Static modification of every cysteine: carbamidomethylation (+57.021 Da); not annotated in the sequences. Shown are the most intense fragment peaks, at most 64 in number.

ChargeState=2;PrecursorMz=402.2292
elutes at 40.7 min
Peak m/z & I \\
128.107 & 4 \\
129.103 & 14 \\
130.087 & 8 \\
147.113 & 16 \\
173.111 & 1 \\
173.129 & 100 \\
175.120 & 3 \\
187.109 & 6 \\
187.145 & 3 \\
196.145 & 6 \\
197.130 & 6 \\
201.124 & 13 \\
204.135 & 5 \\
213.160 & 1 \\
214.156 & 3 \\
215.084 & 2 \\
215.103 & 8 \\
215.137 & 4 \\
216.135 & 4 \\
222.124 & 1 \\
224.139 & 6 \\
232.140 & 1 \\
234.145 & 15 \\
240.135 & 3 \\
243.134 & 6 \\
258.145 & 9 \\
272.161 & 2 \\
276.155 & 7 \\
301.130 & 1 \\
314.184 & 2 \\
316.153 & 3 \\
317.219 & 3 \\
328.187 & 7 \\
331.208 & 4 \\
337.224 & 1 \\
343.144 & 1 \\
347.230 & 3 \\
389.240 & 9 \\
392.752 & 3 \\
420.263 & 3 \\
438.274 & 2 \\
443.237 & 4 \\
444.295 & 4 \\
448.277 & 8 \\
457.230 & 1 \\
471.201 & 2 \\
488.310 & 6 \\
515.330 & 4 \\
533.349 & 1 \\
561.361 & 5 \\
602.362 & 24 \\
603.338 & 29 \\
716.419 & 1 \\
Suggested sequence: SLDVLEK (very high, 99%)
Bond coverage: 6 of 6
Protein match: ATP/GTP-binding protein (CD630_21540, Q185U1)
Organism: Clostridioides difficile
Observed mass: 802.444 Da
Residues whose order the peaks leave open: none
Labelled peaks:
m/z 129.103: y1-H2O
m/z 130.087: y1-NH3
m/z 147.113: y1
m/z 173.129: a2
m/z 187.109: int DV-CO
m/z 201.124: b2
m/z 213.160: int VL
m/z 215.103: int DV
m/z 215.137: int LE-CO
m/z 243.134: int LE
m/z 258.145: y2-H2O
m/z 276.155: y2
m/z 316.153: b3
m/z 328.187: int LDV
m/z 389.240: y3
m/z 457.230: int DVLE
m/z 488.310: y4
m/z 603.338: y5
m/z 716.419: y6

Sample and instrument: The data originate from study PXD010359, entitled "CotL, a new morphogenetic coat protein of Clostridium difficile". Species: Clostridioides difficile 630. The sample: strain: 630; material: spores; extract: total spore proteins, urea 8 M. Digested with trypsin. Fragment spectra were generated by HCD and measured on Q Exactive HF.